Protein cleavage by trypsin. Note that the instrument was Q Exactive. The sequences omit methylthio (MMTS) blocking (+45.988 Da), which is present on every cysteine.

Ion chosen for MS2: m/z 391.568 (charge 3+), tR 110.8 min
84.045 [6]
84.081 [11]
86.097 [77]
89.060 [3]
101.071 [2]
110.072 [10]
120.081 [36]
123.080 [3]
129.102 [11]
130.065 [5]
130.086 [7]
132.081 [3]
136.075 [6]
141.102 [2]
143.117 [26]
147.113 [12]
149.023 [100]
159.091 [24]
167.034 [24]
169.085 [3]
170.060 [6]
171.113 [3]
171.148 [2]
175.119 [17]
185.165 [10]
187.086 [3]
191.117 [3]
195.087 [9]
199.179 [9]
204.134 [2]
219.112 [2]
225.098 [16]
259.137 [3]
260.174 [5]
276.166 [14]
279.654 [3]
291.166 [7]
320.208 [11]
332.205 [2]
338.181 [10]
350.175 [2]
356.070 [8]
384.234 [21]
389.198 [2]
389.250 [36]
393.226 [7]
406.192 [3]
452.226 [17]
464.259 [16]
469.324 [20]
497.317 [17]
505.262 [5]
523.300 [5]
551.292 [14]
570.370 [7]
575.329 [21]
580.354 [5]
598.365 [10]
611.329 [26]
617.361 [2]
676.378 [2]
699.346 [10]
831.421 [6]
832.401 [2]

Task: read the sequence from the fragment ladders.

The uncharged mass of the precursor at m/z 391.568 (3+) is 1171.682 Da.

y ions: C-terminus first, starting mass water plus a proton (19.018):
y1 175.119: +156.101 = R
y2 276.166: +101.047 = T
y3 389.250: +113.084 = L/I
y4 575.329: +186.079 = W
y5 676.378: +101.049 = T
What remains between the final y ion and the whole peptide (MH+)? 496.31 = a stretch of undetermined residues

b series read N-terminus first; origin at a proton (1.007):
b(n) 384.234: +383.227 = a stretch of undetermined residues
b(n) 497.317: +113.083 = L/I
b(n) 598.365: +101.048 = T

Result: <383.227>LTWLTR, incomplete where a mass is shown. Mass does not tell L from I, so L stands for either.

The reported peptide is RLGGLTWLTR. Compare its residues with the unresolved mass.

383.227 = RLGG (calculated 383.228)
The peptide's calculated mass is 1171.683 Da.

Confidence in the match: firm, 99%
What each peak is:
175.119 y1
276.166 y2
389.250 y3
575.329 y4
676.378 y5
384.234 b4
497.317 b5
598.365 b6
259.137 y2-NH3
279.654 y4-NH3²⁺
580.354 b6-H2O
469.324 a5
570.370 a6
86.097 Imm-L/I
159.091 Imm-W